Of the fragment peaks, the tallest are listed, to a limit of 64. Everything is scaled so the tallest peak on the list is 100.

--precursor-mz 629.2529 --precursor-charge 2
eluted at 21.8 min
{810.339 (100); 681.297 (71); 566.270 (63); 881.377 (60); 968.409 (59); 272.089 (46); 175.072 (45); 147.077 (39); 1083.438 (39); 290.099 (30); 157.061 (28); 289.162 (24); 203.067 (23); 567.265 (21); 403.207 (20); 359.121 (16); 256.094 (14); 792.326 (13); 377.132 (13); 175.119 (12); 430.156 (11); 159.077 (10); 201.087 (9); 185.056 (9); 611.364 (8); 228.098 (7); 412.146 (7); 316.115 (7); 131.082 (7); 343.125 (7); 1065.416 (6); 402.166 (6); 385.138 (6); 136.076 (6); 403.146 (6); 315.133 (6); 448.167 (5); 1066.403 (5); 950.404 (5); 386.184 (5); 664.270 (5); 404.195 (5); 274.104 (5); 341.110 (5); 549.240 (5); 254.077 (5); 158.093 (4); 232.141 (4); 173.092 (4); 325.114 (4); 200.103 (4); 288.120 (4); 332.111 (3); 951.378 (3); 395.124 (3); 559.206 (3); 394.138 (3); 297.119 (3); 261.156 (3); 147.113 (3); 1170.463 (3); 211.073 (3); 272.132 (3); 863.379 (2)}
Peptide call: SSDSAEDYNGGR
Reliability: confident, 99%
Mods: none; Elemental formula: C48H72N16O24; Monoisotopic mass: 1256.4905 Da; Explained intensity: 87%; Backbone bonds with an ion: 11 of 11; Protein match: protein disulfide-isomerase (A0A8R1WL22); Location: 233-244; Organism: Bombyx mori; Measured neutral mass: 1256.491 Da; Residues whose order the peaks leave open: none
Fragment ions:
- 175.119: y1
- 232.141: y2
- 289.162: y3
- 403.207: y4
- 566.270: y5
- 681.297: y6
- 810.339: y7
- 881.377: y8
- 968.409: y9
- 1083.438: y10
- 1170.463: y11
- 175.072: b2
- 290.099: b3
- 377.132: b4
- 448.167: b5
- 158.093: y1-NH3
- 549.240: y5-NH3
- 664.270: y6-NH3
- 792.326: y7-H2O
- 950.404: y9-H2O
- 951.378: y9-NH3
- 1065.416: y10-H2O
- 1066.403: y10-NH3
- 157.061: b2-H2O
- 272.089: b3-H2O
- 359.121: b4-H2O
- 430.156: b5-H2O
- 559.206: b6-H2O
- 147.077: a2
- 131.082: int. SA-CO
- 159.077: int. SA
- 173.092: int. AE-CO
- 185.056: int. SD-H2O
- 201.087: int. AE
- 203.067: int. SD
- 256.094: int. DSA-H2O
- 274.104: int. DSA
- 288.120: int. SAE
- 316.115: int. AED
- 403.146: int. DSAE
- 136.076: immonium Y

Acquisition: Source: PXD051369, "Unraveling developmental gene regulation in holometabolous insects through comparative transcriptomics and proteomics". Organism: Bombyx mori. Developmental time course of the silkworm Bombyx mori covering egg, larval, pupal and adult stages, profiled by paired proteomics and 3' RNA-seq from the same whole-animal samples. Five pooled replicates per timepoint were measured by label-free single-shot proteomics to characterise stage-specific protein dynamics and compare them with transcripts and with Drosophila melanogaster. Sample conditions: material: whole animal; time: pupa, day 3 post-pupation; stage: pupa. Cleaved with trypsin. Fragmentation was carried out by HCD, with Orbitrap Exploris 480 as the instrument.